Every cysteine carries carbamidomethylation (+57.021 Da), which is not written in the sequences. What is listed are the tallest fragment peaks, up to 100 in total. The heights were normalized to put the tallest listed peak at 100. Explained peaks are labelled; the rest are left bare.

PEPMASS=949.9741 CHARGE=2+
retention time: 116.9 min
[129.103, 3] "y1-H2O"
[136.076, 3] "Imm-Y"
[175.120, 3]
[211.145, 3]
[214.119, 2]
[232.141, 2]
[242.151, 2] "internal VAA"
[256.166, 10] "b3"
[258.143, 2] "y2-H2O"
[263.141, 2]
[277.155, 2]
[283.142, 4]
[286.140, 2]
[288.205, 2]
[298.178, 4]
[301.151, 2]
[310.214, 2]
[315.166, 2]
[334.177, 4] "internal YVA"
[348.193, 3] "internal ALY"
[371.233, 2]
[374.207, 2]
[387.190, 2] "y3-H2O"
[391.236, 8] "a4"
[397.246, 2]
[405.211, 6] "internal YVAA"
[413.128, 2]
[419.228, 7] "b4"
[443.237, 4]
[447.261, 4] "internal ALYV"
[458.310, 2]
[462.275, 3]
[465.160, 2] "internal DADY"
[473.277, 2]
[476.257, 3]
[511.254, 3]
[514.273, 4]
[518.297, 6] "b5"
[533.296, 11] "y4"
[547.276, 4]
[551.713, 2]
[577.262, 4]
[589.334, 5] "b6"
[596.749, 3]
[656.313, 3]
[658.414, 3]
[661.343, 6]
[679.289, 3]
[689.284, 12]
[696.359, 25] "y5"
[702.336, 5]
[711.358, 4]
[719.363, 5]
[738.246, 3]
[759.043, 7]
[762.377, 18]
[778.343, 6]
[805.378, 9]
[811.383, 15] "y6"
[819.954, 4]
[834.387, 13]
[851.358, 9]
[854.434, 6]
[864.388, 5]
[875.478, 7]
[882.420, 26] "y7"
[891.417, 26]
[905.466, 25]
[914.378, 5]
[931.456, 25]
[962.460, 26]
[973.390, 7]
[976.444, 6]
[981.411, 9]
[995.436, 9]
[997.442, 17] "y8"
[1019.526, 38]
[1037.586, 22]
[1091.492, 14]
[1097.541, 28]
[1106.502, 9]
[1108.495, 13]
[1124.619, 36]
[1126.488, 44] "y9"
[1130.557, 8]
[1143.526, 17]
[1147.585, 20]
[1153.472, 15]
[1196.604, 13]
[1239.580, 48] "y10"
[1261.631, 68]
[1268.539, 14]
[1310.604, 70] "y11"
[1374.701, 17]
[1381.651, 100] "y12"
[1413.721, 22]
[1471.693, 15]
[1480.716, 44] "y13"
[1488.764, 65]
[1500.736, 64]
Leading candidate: AALYVAAIEDADYKEEK - 99%
Modified residues: none; Chemical formula: C85H131N19O30; Explained intensity: 36%; Protein's organism: Toxoplasma gondii; Precursor neutral mass: 1897.934 Da; Residues whose order the peaks leave open: A1-L3, K14-K17

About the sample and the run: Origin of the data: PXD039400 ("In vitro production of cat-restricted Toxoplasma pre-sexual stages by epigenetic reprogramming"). Organisms in this study: Homo sapiens and Toxoplasma gondii RH. The peptides result from digestion with trypsin. Recorded on Q Exactive HF.